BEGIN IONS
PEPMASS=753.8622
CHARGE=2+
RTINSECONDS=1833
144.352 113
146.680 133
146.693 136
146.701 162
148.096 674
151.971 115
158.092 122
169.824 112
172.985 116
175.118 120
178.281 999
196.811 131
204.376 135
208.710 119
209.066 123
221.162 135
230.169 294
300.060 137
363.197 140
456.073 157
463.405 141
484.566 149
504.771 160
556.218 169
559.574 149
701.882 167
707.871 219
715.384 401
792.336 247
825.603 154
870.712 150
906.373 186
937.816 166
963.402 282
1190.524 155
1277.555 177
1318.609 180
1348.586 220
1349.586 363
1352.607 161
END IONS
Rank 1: (tmt)-SC(cam)EADNGLGAQR 0.80
Observed mass: 1505.710 Da
What each peak is:
m/z 715.38: y7
m/z 230.17: cleaved tag
m/z 963.40: b7
m/z 792.34: b5
m/z 906.37: b6
m/z 1190.52: y11
m/z 158.09: y1-NH3
m/z 175.12: y1

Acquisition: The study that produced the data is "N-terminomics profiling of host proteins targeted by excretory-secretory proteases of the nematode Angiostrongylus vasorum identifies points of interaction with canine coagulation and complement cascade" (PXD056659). The study covers Canis lupus familiaris and Angiostrongylus vasorum. Sample conditions: material: serum; health: healthy; tmt channels: Angiostrongylus vasorum ESP-treated and PBS control, 5 dogs each; extract: post-polymer N-terminal peptides (TAILS). The digest was prepared with trypsin. Tandem mass spectra were obtained on Orbitrap Fusion Lumos by means of HCD fragmentation.